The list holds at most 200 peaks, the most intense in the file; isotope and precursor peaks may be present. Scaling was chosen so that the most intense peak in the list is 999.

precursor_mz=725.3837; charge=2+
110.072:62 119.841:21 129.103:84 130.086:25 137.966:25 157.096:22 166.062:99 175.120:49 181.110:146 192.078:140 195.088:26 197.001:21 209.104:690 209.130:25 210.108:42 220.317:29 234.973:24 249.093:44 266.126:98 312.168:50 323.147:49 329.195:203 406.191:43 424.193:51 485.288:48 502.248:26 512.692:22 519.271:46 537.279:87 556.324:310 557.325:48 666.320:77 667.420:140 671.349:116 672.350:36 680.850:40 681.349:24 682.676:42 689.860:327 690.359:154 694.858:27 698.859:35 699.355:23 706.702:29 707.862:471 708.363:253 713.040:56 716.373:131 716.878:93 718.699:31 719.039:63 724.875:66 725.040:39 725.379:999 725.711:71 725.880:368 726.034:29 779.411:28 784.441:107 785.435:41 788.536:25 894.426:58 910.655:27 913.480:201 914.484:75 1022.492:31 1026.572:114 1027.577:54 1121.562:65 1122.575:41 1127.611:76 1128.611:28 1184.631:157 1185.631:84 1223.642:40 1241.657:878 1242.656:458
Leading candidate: AHGGTIELDAGVPGR (prob. 99%)
Monoisotopic mass: 1448.7372 Da
Error: +10.8 ppm
Share of listed intensity explained: 78%
Backbone bonds with an ion: 13 of 14
Protein: histidine kinase (C3Y92_13115, A0A4P6HNA7)
Residues: 355-369
Observed mass: 1448.753 Da
Residues the ladder does not order: P13-G14
Peak assignments:
| m/z | ion |
|---|---|
| 110.072 | Imm-H |
| 129.103 | internal GV-CO |
| 157.096 | internal GV |
| 175.120 | y1 |
| 181.110 | a2 |
| 195.088 | internal HG |
| 209.104 | b2 |
| 210.108 | b2 13C |
| 266.126 | b3 |
| 312.168 | y3-NH3 |
| 323.147 | b4 |
| 329.195 | y3 |
| 406.191 | b5-H2O |
| 424.193 | b5 |
| 485.288 | y5 |
| 519.271 | b6-H2O |
| 537.279 | b6 |
| 556.324 | y6 |
| 557.325 | y6 13C |
| 666.320 | b7 |
| 671.349 | y7 |
| 672.350 | y7 13C |
| 680.850 | y14-H2O^2 |
| 681.349 | y14-H2O^2 13C |
| 689.860 | y14^2 |
| 690.359 | y14^2 13C |
| 716.373 | p-H2O^2 |
| 716.878 | p-H2O^2 13C |
| 725.379 | p^2 |
| 725.880 | p^2 13C |
| 779.411 | b8 |
| 784.441 | y8 |
| 894.426 | b9 |
| 913.480 | y9 |
| 914.484 | y9 13C |
| 1022.492 | b11 |
| 1026.572 | y10 |
| 1027.577 | y10 13C |
| 1121.562 | b12 |
| 1127.611 | y11 |
| 1128.611 | y11 13C |
| 1184.631 | y12 |
| 1185.631 | y12 13C |
| 1223.642 | y13-H2O |
| 1241.657 | y13 |
| 1242.656 | y13 13C |

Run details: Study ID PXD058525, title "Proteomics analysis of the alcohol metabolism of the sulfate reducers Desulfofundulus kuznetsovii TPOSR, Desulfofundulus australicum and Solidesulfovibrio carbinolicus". Label-free proteomics of sulfate-reducing bacteria grown on different alcohols as electron donors, with lactate as a non-alcohol control, to identify the alcohol dehydrogenases and aldehyde oxidoreductases used. Desulfofundulus kuznetsovii TPOSR was grown on methanol, ethanol, propanediols, butanol, pentanol and heptanol, with and without cobalt and vitamin B12. Desulfofundulus australicum and Solidesulfovibrio carbinolicus were grown on methanol, ethanol and lactate, in biological triplicates. Recorded for this sample: material: cells; genotype: wild type; treatment: electron donor: ethanol; dose: 20 mM; medium: sulfate basal medium with cobalt and vitamin B12; time: mid-exponential phase. Enzyme: trypsin. The mass spectrometer used was Orbitrap Exploris 480, with HCD as the fragmentation method.